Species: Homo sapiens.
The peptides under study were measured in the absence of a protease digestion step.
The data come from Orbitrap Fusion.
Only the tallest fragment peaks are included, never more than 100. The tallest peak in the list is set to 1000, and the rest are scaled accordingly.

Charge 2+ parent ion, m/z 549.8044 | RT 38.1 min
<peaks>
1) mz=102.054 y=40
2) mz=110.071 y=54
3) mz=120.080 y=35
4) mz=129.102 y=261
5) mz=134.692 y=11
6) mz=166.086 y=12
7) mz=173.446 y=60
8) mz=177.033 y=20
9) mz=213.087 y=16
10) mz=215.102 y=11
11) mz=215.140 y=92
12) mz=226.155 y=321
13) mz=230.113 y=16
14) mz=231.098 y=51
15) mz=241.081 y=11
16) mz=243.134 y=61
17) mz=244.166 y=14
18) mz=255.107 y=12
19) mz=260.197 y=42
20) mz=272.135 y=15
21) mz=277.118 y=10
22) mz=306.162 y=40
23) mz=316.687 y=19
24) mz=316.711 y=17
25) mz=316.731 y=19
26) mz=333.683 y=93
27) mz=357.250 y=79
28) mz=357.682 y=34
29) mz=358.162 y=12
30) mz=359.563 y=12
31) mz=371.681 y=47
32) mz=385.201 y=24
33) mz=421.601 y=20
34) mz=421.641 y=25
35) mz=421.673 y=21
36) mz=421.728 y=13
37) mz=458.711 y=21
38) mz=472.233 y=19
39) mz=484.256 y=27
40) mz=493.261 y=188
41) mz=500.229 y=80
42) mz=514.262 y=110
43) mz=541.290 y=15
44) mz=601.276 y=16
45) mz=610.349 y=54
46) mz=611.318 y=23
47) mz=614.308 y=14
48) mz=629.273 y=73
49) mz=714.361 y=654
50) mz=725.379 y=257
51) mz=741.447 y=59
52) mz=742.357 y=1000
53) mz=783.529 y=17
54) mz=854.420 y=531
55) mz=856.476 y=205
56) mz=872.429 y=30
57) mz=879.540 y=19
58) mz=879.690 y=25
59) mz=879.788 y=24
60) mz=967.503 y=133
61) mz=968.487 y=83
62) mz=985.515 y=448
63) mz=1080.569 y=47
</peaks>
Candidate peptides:
1. IEDRPMPKL (0.99)
Elemental formula: C48H83N13O14S; Mass error: +3.6 ppm; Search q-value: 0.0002; Protein: Mitotic checkpoint serine/threonine-protein kinase BUB1 beta (BUB1B, O60566); Protein positions: 745-753; Taxon: Homo sapiens; Order not shown by the fragments: none
Marked peaks: Imm-E at 102.054, a2 at 215.140, PK internal at 226.155, b2 at 243.134, y2 at 260.197, DR internal at 272.135, b5²⁺ at 306.162, y3 at 357.250, b3 at 358.162, b6²⁺ at 371.681, RPM internal at 385.201, b8²⁺ at 484.256, y8²⁺ at 493.261, DRPM internal at 500.229, b4 at 514.262, prec-NH3²⁺ at 541.290, b5 at 611.318, a6 at 714.361, y6 at 741.447, b6 at 742.357, y7 at 856.476, b8 at 967.503, y8-NH3 at 968.487, y8 at 985.515